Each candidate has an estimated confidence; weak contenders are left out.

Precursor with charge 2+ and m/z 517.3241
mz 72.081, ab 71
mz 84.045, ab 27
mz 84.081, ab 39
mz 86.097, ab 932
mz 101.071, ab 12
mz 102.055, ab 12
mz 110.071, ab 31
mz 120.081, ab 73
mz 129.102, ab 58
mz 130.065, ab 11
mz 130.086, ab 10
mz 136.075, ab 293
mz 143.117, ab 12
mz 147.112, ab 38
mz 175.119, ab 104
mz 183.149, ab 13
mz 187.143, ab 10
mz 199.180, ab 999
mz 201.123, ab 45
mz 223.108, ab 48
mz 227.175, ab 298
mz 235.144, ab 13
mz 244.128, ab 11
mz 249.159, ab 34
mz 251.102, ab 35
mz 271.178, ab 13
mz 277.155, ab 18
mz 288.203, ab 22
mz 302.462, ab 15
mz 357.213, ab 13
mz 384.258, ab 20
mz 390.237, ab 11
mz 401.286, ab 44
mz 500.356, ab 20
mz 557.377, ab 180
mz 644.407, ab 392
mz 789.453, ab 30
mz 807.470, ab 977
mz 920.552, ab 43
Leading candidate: LIYSGVLLR, probability 0.99
Modified residues: none | Monoisotopic mass: 1032.6332 Da | Precursor mass error: +0.5 ppm | Intensity explained: 92% | Bonds covered: 8 of 8 | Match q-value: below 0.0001 | Protein: 26S proteasome non-ATPase regulatory subunit 5 (100121384, A0A7M7G656) | Residues: 164-172 | Order taken from the database: none
Peak labels: imm V 72.08; imm L/I 86.10; imm Y 136.08; y1 175.12; a2 199.18; internal YS-CO 223.11; b2 227.18; internal SGV 244.13; internal IY-CO 249.16; internal YS 251.10; y2-NH3 271.18; internal IY 277.16; y2 288.20; internal SGVL 357.21; y3-NH3 384.26; b3 390.24; y3 401.29; y4 500.36; y5 557.38; y6 644.41; y7-H2O 789.45; y7 807.47; y8 920.55

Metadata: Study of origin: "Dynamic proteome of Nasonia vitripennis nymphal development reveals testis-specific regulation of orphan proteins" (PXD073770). Species of origin: Nasonia vitripennis. The digestion used trypsin. Source instrument: Q Exactive HF.